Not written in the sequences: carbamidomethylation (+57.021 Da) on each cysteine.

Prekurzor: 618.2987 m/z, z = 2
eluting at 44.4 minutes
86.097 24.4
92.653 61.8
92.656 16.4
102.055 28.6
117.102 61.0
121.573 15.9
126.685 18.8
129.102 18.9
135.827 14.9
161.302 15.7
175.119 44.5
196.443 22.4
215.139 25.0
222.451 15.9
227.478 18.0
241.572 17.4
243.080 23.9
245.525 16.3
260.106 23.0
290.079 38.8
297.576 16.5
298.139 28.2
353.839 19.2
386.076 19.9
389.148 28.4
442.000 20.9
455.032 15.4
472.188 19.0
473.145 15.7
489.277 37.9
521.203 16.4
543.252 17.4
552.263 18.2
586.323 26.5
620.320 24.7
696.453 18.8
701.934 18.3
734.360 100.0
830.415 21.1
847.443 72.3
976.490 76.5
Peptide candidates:
1. VCELNMNTVR, probability 0.99
Chemical formula: C49H86N16O17S2
Calculated monoisotopic mass: 1234.5798 Da
Precursor error: +2.4 ppm
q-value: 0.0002
Taxon: Sparus aurata
Order not fixed by the main ion series: V1-C2, N7-V9
Matched peaks: 86.097 is Imm-L/I, 102.055 is Imm-E, 175.119 is y1, 260.106 is b2, 389.148 is b3, 489.277 is y4, 620.320 is y5, 734.360 is y6, 830.415 is y7-17, 847.443 is y7, 976.490 is y8

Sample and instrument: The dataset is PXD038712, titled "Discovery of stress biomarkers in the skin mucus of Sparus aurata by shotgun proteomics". The sample analysed here came from Sparus aurata. Conditions of this sample: material: skin mucus; treatment: hypoxia. Peptides were produced with trypsin as the protease. Instrument = Q Exactive.